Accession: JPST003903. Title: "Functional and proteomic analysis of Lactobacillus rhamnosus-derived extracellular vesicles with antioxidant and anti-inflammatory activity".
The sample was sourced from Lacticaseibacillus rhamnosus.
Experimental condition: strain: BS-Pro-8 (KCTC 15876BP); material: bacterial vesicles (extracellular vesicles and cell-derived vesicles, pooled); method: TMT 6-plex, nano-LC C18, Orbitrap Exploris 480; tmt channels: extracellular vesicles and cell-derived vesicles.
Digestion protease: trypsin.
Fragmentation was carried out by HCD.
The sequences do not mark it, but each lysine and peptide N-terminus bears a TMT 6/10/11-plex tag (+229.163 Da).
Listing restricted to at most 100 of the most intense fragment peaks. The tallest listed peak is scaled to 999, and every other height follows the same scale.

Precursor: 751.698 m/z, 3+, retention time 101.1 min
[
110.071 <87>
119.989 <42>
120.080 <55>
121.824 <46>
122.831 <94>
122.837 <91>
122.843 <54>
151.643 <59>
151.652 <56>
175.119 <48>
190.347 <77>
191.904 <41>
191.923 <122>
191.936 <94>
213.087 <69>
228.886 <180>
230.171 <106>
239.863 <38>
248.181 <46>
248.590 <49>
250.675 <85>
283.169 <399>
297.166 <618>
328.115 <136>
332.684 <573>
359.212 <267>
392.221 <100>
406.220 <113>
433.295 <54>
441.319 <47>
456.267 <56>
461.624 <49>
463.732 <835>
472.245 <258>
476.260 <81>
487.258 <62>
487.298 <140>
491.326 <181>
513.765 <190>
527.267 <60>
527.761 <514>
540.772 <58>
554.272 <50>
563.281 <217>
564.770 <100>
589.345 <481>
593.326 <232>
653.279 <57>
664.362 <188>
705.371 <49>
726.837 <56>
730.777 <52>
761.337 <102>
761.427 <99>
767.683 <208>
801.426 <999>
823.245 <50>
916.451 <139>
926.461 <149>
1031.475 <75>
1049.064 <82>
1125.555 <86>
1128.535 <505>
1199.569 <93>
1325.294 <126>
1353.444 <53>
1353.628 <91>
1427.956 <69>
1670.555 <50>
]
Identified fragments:
* 175.119 = y1
* 476.260 = y4
* 589.345 = y5
* 801.426 = y7
* 916.451 = y8
* 1031.475 = y9
* 1128.535 = y10
* 564.770 = y10(2+)
* 1199.569 = y11
* 359.212 = b1
* 456.267 = b2
* 593.326 = b3
* 297.166 = b3(2+)
* 664.362 = b4
* 332.684 = b4(2+)
* 406.220 = b5(2+)
* 926.461 = b6
* 463.732 = b6(2+)
* 527.761 = b7(2+)
* 1125.555 = b8
* 563.281 = b8(2+)
* 726.837 = b11(2+)
* 554.272 = b8-18(2+)
* 213.087 = PD internal
* 328.115 = PDD internal
* 653.279 = PDDPDL internal
* 110.071 = imm. H
* 120.080 = imm. F
* 230.171 = intact tag
Top hit: EPHAFDQAPDDPDLGPFR
ID confidence: 99%
Could also be: none
Chemical formula: C98[13C]4H146N25[15N]O32
Calculated mass: 2252.0701 Da
Share of listed intensity explained: 65%
Bond coverage: 14 of 17
Observed mass: 2252.072 Da
Stretches of unproven order: P12-D13, G15-F17